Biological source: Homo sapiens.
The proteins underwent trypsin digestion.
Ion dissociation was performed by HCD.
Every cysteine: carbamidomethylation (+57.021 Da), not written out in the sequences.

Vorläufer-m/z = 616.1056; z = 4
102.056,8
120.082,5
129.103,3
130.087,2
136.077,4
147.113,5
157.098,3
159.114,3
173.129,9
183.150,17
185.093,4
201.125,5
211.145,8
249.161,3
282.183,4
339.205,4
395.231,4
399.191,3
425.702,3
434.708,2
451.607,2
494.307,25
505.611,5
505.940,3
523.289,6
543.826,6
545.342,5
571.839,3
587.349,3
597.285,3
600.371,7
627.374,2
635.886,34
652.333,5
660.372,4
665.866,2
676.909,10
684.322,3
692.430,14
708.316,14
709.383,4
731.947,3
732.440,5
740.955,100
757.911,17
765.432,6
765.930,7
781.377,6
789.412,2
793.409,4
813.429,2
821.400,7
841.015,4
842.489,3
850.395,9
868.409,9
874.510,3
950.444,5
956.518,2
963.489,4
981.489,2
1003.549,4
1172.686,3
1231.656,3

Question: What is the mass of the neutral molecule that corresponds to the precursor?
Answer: 2460.393 Da. Working: subtract the proton mass 1.00728 from the m/z, then multiply by 4.

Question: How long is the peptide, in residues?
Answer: A total of 23 residues.

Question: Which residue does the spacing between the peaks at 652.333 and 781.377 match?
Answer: For a gap of 129.044, the match is glutamate (E), with residue mass 129.043.

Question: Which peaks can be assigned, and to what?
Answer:
- y1, 147.11
- y10++, 543.83
- y11++, 600.37
- y12++, 635.89
- y13++, 692.43
- y14++, 740.96
- y14+++, 494.31
- y16++, 841.02
- b2, 185.09
- b4, 395.23
- b5, 523.29
- b6, 652.33
- b7, 781.38
- b8, 868.41
- b9, 981.49
- y1-H2O, 129.10
- y1-NH3, 130.09
- y2-NH3, 201.13
- y12-NH3++, 627.37
- y14-H2O++, 731.95
- y14-NH3++, 732.44
- b8-H2O, 850.40
- b9-H2O, 963.49
- a2, 157.10
- internal PI-CO, 183.15
- internal PI, 211.15
- internal PIA, 282.18
- internal PIQ, 339.21
- internal PIQEES, 684.32
- Imm-E, 102.06

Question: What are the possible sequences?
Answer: PSPIQEESIPIALSGRDILARAK
Conf.: 0.99
Probable second peptide in the scan: FRMESGIEPSVDLETLDERIK (4+, m/z 616.82): y4 545.34, y5 660.37, b6 708.32, b7 821.40, y7 874.51, b8 950.44, y8 1003.55, y10 1231.66